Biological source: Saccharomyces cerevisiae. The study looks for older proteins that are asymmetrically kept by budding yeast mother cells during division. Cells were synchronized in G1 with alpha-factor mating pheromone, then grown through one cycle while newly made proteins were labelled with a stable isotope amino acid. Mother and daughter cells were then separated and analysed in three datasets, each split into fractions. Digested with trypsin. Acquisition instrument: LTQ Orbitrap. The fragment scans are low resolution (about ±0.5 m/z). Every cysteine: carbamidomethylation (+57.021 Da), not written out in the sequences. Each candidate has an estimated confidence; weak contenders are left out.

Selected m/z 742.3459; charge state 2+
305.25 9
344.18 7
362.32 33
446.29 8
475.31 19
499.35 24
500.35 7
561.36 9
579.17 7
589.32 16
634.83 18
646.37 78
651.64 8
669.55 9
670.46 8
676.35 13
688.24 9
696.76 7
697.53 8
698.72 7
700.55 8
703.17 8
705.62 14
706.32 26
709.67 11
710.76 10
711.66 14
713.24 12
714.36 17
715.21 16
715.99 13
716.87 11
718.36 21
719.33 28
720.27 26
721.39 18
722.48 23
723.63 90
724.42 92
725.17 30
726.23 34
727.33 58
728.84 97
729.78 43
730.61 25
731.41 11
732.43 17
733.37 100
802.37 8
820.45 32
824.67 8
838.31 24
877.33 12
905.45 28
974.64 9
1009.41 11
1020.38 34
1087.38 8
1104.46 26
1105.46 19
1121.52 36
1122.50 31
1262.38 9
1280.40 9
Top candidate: GGTFTDCVGNIGTGK 0.99
Mods: only the fixed ones
Molecular formula: C61H98N18O23S
Theoretical neutral mass: 1482.6773 Da
Explained intensity: 32%
Organism: Saccharomyces cerevisiae
Residues the ladder does not order: G1-T3, C7-V8, T13-K15
Interpreted peaks:
ion	m/z
y3	305.25
y4-H2O	344.18
y4	362.32
b5-H2O	446.29
y5	475.31
y11++ or b6-H2O	561.36
b6	579.17
y6	589.32
y12++	634.83
y7	646.37
parent-H2O++	733.37
b8	838.31
b9-H2O	877.33
y9	905.45
b10	1009.41
y10	1020.38
b11-H2O or y11-NH3	1104.46
y11	1121.52